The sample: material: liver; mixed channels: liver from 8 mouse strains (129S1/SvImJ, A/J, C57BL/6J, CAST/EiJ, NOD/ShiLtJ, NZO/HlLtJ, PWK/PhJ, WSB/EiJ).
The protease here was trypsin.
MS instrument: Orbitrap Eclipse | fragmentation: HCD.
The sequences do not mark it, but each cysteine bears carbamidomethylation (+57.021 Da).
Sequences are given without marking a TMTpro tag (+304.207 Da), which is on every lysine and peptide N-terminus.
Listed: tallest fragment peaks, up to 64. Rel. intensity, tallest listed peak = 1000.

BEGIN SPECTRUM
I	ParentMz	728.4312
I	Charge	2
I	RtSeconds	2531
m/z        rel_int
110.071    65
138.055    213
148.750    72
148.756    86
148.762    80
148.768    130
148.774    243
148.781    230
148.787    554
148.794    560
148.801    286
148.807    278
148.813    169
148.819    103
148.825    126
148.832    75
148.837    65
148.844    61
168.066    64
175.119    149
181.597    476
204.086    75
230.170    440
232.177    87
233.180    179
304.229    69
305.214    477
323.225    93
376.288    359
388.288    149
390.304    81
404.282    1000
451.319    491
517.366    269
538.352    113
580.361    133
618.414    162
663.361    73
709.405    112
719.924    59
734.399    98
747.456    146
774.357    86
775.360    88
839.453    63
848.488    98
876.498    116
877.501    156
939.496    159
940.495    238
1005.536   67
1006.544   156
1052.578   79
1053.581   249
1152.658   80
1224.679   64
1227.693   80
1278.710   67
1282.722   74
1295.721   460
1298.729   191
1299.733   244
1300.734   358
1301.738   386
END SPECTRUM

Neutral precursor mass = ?
From (m/z − 1.00728) × 2 we get 1454.848 Da.

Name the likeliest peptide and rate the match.
1. VITEEEK | 98%

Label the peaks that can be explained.
mz,ion
305.214,tag ion
376.288,a1
404.282,b1
451.319,y1
517.366,b2
580.361,y2
618.414,b3
709.405,y3
719.924,precursor-NH3++
747.456,b4
876.498,b5
939.496,y5
1005.536,b6
1052.578,y6

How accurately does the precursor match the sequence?
Theory gives m/z 728.4312; the error is then +0.1 ppm.

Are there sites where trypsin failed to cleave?
No site was missed.

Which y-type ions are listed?
y1, y2, y3, y5 and y6.

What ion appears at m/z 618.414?
Ion b3 is the peak at m/z 618.414: the first 3 residues (VIT), charge 1+.